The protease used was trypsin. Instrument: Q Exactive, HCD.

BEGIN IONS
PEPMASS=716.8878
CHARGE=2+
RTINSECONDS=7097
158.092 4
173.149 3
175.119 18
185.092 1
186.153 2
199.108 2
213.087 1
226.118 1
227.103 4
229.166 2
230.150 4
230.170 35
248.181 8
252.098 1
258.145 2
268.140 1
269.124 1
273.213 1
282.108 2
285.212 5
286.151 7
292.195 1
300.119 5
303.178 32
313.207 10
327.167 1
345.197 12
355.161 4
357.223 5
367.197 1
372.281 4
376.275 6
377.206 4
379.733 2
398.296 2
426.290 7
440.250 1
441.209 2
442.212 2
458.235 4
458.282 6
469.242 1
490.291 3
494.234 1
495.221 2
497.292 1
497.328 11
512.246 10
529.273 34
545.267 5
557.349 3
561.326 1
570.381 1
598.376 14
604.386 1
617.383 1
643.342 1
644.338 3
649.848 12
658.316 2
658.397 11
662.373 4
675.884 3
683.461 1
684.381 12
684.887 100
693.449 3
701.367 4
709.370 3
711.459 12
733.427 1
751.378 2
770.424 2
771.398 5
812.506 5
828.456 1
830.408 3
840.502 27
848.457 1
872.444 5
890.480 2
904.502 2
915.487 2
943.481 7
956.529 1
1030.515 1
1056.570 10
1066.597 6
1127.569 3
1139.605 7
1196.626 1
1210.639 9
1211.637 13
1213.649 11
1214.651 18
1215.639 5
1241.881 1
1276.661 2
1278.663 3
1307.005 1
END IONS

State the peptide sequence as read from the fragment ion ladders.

The precursor ion (m/z 716.8878, charge 2+) has a neutral mass of 1431.761 Da.

y-ion ladder, read starting at the C-terminus, from H2O plus a proton (19.018):
y1 175.119: +156.101 = R
y2 303.178: +128.059 = Q
y4 529.273: +226.095 = a gap that fits E + P (order open)
y5 658.316: +129.043 = E
y6 771.398: +113.082 = L/I
y7 872.444: +101.046 = T
y8 943.481: +71.037 = A
y9 1056.570: +113.089 = L/I
Mass difference, last y ion to MH+: 376.20 = M(+15.99) with the terminal +229.16

b ladder from the N-terminus, baseline proton = 1.007:
b1 377.206: +376.199 = M(+15.99) with the terminal +229.16
b2 490.291: +113.085 = L/I
b3 561.326: +71.035 = A
b4 662.373: +101.047 = T
b6 904.502: +242.129 = a gap that fits E + L/I (order open)

Partial sequence: (tmt)-M(ox)LATLE(226.095 Da)QR. L stands for leucine or isoleucine, which have the same mass.

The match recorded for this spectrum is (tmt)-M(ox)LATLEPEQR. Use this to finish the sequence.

The gap of 226.095 is PE, calculated 226.095.
Total: 1431.759 Da calculated, 1431.761 Da from the precursor.

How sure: 99%
Peaks accounted for: y1-NH3 at 158.092, y1 at 175.119, whole tag at 230.170, y2-NH3 at 286.151, y2 at 303.178, int(PEQ) at 355.161, b1 at 377.206, b2-CH4SO at 426.290, b2 at 490.291, b3-CH4SO at 497.328, y4-NH3 at 512.246, y4 at 529.273, b3 at 561.326, b4-CH4SO at 598.376, y5 at 658.316, b4 at 662.373, precursor-CH4SO 2+ at 684.887, b5-CH4SO at 711.459, y6 at 771.398, b6-CH4SO at 840.502, y7 at 872.444, b6 at 904.502, y8 at 943.481, y9 at 1056.570, b8-CH4SO at 1066.597
Further peaks fit a co-eluting peptide: (tmt)-DQLDEVEK(tmt), 2+, precursor 717.40. Ions: y1 at 376.275, y3 at 604.386, b4 at 701.367, y4 at 733.427, b5 at 830.408, y5 at 848.457